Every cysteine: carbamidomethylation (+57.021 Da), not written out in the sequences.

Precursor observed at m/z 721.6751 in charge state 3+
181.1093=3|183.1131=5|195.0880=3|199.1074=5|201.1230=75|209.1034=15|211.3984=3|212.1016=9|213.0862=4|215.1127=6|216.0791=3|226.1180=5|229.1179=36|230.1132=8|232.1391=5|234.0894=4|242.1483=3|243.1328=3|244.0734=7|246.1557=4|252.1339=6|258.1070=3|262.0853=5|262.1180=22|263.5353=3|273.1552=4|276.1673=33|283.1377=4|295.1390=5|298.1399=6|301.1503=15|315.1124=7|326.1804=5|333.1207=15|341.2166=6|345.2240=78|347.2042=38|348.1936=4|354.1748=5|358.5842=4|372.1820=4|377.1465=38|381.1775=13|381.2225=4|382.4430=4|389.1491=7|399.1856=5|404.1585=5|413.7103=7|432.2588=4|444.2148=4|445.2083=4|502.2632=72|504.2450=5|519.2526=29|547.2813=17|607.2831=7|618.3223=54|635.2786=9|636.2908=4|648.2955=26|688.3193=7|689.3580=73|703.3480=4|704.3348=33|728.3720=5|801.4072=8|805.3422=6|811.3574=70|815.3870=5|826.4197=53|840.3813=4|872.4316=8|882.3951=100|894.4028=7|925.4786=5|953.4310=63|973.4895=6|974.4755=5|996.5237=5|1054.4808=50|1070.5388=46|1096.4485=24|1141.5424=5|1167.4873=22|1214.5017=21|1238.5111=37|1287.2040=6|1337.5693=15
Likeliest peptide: [Gln->pyro-Glu]-QTEVGHSTASDAAVHAAAAETR 98%
Calculated monoisotopic mass: 2161.9988 Da | Error: +2.1 ppm | Matched intensity: 26% | From protein: EF-hand domain-containing protein (LMXM_29_2620, E9B132) | Residues: 579-600 | Protein's organism: Leishmania mexicana | Measured neutral mass: 2162.003 Da | Residues whose order the peaks leave open: Q1-T2, E3-H6, S7-A9, S10-D11, A18-E20, T21-R22
Labelled peaks: y7+ = 689.3580, y6+ = 618.3223, y8+ = 826.4197, b13+ = 1238.5111, y2+ = 276.1673, b11+ = 1096.4485, b12+ = 1167.4873, y5+ = 547.2813, y6-NH3++ = 301.1503, b6+ = 635.2786, y4-NH3++ = 230.1132, y8++ = 413.7103, b9+ = 894.4028, a6+ = 607.2831, b8-H2O+ = 805.3422, y10+ = 996.5237, y9+ = 925.4786, b2+ = 213.0862, int AAV = 242.1483, int DAA = 258.1070
Likely interfering peptide: ATGAAPTAIADPTER, charge 2, m/z 721.37; its peaks: y4+ = 502.2632, y7+ = 801.4072, y9+ = 973.4895, y10+ = 1070.5388

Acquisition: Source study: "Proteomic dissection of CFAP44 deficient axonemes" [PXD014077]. The sample under study is from Leishmania mexicana MHOM/GT/2001/U1103. Conditions of this sample: strain: MHOM/GT/2001/U1103 Cas9 T7; material: flagellar skeletons (axonemes) of promastigotes; genotype: parental (Cas9 T7); extract: detergent- and salt-insoluble flagellar skeleton fraction. The enzyme used for digestion was trypsin. Instrument: Q Exactive; fragmentation: HCD.